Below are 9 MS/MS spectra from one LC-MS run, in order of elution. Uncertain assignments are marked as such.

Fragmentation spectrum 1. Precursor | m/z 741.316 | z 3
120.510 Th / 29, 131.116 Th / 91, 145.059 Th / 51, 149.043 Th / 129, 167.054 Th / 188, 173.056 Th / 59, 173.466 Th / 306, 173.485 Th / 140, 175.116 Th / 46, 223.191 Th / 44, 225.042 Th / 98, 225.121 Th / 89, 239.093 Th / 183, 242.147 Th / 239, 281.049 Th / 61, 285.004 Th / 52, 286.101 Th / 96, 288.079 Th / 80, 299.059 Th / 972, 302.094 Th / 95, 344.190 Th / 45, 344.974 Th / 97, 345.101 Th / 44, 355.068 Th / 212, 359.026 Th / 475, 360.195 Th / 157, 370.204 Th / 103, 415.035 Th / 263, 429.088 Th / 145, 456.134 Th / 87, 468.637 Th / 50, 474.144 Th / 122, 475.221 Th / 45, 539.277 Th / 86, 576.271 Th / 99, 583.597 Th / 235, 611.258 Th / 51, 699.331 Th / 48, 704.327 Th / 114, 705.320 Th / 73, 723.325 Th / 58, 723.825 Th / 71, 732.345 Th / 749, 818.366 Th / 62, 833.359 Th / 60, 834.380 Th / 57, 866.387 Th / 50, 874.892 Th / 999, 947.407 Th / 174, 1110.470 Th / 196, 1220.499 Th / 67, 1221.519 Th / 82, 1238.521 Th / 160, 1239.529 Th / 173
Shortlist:
1) GDDGEP[+15.9949]GDP[+15.9949]GTDNNRP[+15.9949]GPPGPR 15%
2) GDDGEP[+15.9949]GDP[+15.9949]GTDNNRPGPP[+15.9949]GPR 15%
The doubt is over which residue is modified.
Annotated peaks (first sequence): [(874.892, "y17(2+)"), (732.345, "y14(2+)"), (474.144, "b5"), (286.101, "int P[+15.9949]GD"), (302.094, "int DGE"), (456.134, "b5-18"), (539.277, "y10(2+)"), (288.079, "b3"), (723.825, "y14-17(2+)"), (818.366, "y16(2+)"), (173.056, "b2"), (145.059, "a2"), (866.387, "y17-17(2+)"), (175.116, "y1"), (345.101, "b4")]

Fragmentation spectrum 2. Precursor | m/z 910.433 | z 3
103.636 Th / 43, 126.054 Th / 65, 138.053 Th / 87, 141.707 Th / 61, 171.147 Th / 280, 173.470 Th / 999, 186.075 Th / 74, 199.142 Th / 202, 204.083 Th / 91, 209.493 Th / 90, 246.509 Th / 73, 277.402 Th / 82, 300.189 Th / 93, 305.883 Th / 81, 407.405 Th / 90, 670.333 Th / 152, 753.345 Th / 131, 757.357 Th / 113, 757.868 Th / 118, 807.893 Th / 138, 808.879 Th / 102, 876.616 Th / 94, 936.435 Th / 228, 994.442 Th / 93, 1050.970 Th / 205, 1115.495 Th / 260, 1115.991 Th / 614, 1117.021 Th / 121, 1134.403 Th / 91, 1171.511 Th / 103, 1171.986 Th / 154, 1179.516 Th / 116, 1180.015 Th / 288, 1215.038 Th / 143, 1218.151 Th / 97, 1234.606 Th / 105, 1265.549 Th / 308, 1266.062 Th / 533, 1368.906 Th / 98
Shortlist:
1) VVTAQENDEQTSSPSGSETAGPQRPR at M+1 90%
Chemical formula: C109H178N36O46 | Matched intensity: 46% | Cleavages seen: 9 of 25 | Protein: WD repeat-containing protein 44 (H4Q32_002807, A0ABQ8MP07) | Protein positions: 319-344
Annotated peaks: [(1115.991, "y21(2+)+i"), (1265.549, "y24(2+)"), (1180.015, "y22(2+)+i"), (171.147, "a2"), (1115.495, "y21(2+)"), (936.435, "y18(2+)"), (1050.970, "y20(2+)"), (199.142, "b2"), (670.333, "y13(2+)"), (1215.038, "y23(2+)"), (807.893, "y16(2+)"), (1179.516, "y22(2+)"), (757.357, "y15(2+)"), (300.189, "b3")]

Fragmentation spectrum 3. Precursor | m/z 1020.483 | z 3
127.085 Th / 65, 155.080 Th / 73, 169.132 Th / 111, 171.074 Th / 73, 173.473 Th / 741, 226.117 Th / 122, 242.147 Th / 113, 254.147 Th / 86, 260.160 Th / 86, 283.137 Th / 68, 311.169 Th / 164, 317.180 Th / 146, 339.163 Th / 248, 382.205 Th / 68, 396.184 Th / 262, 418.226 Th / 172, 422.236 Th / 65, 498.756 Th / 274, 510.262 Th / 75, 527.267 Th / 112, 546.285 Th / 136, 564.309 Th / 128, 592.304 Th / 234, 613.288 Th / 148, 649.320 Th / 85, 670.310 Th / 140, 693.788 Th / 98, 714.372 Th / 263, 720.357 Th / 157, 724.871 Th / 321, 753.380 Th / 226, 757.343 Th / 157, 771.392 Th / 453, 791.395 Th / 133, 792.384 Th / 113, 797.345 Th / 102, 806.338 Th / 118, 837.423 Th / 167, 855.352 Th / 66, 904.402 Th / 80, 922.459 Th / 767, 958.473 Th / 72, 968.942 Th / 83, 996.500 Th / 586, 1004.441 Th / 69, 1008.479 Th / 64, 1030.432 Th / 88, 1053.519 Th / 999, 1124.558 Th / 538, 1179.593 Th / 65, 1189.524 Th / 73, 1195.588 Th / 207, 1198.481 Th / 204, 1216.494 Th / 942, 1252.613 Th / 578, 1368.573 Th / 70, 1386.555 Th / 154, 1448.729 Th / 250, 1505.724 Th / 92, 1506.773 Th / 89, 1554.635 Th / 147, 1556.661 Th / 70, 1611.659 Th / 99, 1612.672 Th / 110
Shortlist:
1) GETGDSGP[+15.9949]KGDAGAP[+15.9949]GPAGPVGAAGPQGPAGATGP[+15.9949]K 30%
Annotated peaks: [(1053.519, "y12"), (1216.494, "b14"), (922.459, "y22(2+)"), (996.500, "y11"), (1252.613, "y15"), (1124.558, "y13"), (771.392, "y9"), (724.871, "y17(2+)"), (498.756, "y11(2+)"), (714.372, "y8"), (396.184, "int P[+15.9949]GPAG"), (1448.729, "y17"), (339.163, "int AP[+15.9949]GP"), (753.380, "y18(2+)"), (1195.588, "y14"), (1198.481, "b14-18"), (418.226, "y4"), (837.423, "y20(2+)"), (311.169, "int GPVG"), (1386.555, "b16"), (1554.635, "b18"), (317.180, "y3"), (546.285, "y6"), (226.117, "int PQ"), (806.338, "b19(2+)"), (242.147, "y2-18"), (527.267, "y12(2+)"), (1612.672, "b19+i"), (797.345, "b19-18(2+)"), (1611.659, "b19"), (693.788, "b16(2+)"), (260.160, "y2"), (254.147, "int GPV"), (904.402, "b21(2+)"), (155.080, "int GP"), (171.074, "int GP[+15.9949]"), (1368.573, "b16-18"), (283.137, "int GPQ"), (422.236, "int PAGPV"), (127.085, "int GP-28")]

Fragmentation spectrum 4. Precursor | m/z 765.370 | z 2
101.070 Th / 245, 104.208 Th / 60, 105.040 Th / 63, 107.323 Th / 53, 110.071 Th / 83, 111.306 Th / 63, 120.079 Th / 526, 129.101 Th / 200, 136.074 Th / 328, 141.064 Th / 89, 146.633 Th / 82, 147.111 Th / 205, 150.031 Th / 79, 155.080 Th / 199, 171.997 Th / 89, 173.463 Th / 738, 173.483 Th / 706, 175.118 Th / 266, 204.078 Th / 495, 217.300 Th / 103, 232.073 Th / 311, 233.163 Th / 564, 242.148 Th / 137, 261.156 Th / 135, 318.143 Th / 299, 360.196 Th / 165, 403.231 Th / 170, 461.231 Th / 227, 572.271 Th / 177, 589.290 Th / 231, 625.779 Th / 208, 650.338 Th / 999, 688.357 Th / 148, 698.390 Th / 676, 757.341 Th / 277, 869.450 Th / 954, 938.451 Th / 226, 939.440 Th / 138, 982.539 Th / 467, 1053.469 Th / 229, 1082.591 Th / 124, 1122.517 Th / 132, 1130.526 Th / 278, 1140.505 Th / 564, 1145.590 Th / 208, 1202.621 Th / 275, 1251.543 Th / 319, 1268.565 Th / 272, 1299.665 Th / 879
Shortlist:
1) FLQSDSYVQNAEK at M+1 99%
Chemical formula: C67H101N17O24 | Matched intensity: 32% | Cleavages seen: 8 of 12
Annotated peaks: [(233.163, "a2"), (1140.505, "y10"), (120.079, "immonium F"), (136.074, "immonium Y"), (1251.543, "y11-17"), (1268.565, "y11"), (101.070, "immonium Q"), (589.290, "y5"), (1053.469, "y9"), (461.231, "y4"), (938.451, "y8"), (625.779, "y11-18(2+)"), (147.111, "y1"), (129.101, "y1-18"), (688.357, "y6"), (261.156, "b2")]

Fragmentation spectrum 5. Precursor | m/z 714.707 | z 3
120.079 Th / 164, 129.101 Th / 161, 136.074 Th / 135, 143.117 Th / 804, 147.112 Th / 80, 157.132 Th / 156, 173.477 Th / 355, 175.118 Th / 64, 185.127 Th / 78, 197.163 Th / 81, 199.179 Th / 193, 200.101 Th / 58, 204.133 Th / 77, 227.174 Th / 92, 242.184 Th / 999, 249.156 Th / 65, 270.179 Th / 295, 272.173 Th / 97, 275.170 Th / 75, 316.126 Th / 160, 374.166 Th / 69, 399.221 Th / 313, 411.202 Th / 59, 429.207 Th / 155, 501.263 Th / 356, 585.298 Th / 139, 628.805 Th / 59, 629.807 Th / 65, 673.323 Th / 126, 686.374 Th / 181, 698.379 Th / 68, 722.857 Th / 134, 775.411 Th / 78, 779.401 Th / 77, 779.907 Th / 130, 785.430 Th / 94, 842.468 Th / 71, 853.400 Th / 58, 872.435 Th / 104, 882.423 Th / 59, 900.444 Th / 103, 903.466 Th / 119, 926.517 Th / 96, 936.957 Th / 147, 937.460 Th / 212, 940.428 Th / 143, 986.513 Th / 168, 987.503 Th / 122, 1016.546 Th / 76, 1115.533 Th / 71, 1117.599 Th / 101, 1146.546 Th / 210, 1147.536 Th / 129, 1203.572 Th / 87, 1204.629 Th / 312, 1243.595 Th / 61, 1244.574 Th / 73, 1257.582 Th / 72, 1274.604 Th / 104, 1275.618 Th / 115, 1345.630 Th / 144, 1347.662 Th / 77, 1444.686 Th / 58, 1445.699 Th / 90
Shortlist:
1) [+57.0215]-LVEWIVAQC[+57.0215]GSGVGKPEAGK 60%
Annotated peaks: [(242.184, "a2"), (143.117, "a1"), (501.263, "y5"), (399.221, "b3"), (270.179, "b2"), (937.460, "y18(2+)+i"), (1146.546, "y12"), (686.374, "y7"), (986.513, "y11"), (129.101, "y1-18"), (316.126, "int EW"), (429.207, "int EWI"), (936.957, "y18(2+)"), (1345.630, "y14"), (585.298, "b4"), (722.857, "y15(2+)"), (779.907, "y16(2+)+i"), (673.323, "y14(2+)"), (1275.618, "y13+i"), (1274.604, "y13"), (872.435, "y17(2+)"), (1445.699, "y15+i"), (147.112, "y1"), (204.133, "y2"), (779.401, "y16(2+)"), (275.170, "y3"), (1257.582, "y13-17"), (842.468, "y9"), (698.379, "b5"), (628.805, "y13-18(2+)"), (411.202, "int EWI-18"), (1444.686, "y15"), (200.101, "int AQ")]

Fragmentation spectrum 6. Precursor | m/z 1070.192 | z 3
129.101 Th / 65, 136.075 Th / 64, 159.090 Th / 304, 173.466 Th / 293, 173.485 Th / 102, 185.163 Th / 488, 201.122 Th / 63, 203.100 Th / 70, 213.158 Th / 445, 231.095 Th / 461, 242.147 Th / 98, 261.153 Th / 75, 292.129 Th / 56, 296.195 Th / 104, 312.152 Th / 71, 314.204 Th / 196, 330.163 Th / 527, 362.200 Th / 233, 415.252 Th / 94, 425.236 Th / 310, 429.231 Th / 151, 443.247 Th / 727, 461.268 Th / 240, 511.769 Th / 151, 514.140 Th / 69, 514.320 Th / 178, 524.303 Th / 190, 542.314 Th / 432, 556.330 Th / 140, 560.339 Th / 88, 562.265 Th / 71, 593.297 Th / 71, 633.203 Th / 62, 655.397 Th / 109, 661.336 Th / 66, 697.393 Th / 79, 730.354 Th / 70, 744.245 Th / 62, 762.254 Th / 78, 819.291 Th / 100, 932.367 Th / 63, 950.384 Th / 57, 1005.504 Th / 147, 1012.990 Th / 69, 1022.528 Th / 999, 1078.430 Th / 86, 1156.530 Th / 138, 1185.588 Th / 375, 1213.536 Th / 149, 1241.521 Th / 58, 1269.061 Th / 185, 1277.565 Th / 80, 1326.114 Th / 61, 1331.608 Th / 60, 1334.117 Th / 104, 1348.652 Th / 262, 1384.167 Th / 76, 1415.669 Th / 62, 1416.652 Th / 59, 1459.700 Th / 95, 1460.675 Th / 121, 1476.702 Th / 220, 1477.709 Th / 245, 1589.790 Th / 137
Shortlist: unassigned

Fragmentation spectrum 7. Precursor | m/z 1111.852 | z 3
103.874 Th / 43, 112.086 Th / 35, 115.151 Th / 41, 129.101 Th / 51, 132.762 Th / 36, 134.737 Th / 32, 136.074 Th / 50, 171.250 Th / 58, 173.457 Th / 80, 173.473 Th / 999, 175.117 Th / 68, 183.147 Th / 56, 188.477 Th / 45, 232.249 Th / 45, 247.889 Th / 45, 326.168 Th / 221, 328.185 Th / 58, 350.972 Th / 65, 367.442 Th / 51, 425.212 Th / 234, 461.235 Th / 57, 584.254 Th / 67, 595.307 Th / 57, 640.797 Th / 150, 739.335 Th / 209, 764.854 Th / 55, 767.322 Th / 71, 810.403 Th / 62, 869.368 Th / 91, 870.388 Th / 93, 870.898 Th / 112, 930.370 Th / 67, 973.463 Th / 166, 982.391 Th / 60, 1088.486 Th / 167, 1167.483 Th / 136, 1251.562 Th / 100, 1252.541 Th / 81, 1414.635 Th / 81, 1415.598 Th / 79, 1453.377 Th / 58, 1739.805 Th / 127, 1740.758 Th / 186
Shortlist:
1) C[+57.0215]PSPPSIENGQLVDVPLDYYDYSQAVSYR at M+1 90%
Chemical formula: C148H218N36O50S | Matched intensity: 42% | Cleavages seen: 11 of 28
Annotated peaks: [(425.212, "y3"), (326.168, "int PLD"), (739.335, "b7"), (1088.486, "y9"), (973.463, "y8"), (1167.483, "b11"), (1739.805, "y14"), (1251.562, "y10"), (870.388, "y14(2+)"), (1414.635, "y11"), (767.322, "int PLDYYD"), (175.117, "y1"), (810.403, "y7"), (328.185, "int LVD"), (595.307, "y5"), (136.074, "immonium Y"), (112.086, "immonium R-17")]

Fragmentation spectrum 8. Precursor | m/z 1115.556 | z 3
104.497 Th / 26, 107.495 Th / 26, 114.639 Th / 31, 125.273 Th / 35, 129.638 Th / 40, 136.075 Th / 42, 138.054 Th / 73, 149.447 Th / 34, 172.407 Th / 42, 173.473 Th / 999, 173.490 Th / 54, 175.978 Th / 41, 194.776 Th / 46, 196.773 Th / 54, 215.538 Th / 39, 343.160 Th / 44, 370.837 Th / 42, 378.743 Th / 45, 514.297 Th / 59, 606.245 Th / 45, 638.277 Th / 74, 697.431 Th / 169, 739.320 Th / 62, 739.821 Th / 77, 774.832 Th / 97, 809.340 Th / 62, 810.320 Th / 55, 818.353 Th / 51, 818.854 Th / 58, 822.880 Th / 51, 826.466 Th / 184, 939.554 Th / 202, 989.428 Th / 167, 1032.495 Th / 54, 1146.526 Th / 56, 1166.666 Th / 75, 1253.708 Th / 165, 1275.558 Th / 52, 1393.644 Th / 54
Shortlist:
1) DDISHEALHEQMAASVNEISNLIEPVAIAAR at M+1 85%
Chemical formula: C142H231N41O50S | Matched intensity: 45% | Cleavages seen: 11 of 30
Annotated peaks: [(939.554, "y9"), (826.466, "y8"), (697.431, "y7"), (989.428, "b18(2+)"), (1253.708, "y12"), (774.832, "b14(2+)"), (739.821, "b13(2+)+i"), (1166.666, "y11"), (638.277, "b11(2+)"), (739.320, "b13(2+)"), (809.340, "b15-18(2+)"), (818.854, "b15(2+)+i"), (1146.526, "b21(2+)"), (1275.558, "b11"), (818.353, "b15(2+)"), (343.160, "int VNE")]

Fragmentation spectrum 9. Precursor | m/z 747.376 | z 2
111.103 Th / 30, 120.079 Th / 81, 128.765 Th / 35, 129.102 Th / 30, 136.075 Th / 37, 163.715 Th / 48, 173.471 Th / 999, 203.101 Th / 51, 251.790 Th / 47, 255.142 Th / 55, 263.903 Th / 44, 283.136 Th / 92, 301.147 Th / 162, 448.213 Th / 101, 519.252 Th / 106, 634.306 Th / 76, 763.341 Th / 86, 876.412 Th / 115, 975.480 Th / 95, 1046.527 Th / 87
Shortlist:
1) [+43.0058]-GSIFAVLESEEAAK 40%
Annotated peaks: [(301.147, "b3"), (876.412, "y8"), (519.252, "b5"), (448.213, "b4"), (975.480, "y9"), (283.136, "b3-18"), (1046.527, "y10"), (763.341, "y7"), (120.079, "immonium F"), (634.306, "y6"), (129.102, "y1-18")]

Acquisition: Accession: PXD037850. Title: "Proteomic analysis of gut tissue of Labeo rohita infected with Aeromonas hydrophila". Taxonomy: Labeo rohita. Sample details: material: intestine tissue; treatment: vehicle (PBS injection); time: 48 hours post infection. Proteolysis was carried out with trypsin. MS instrument: Orbitrap Fusion | fragmentation: HCD.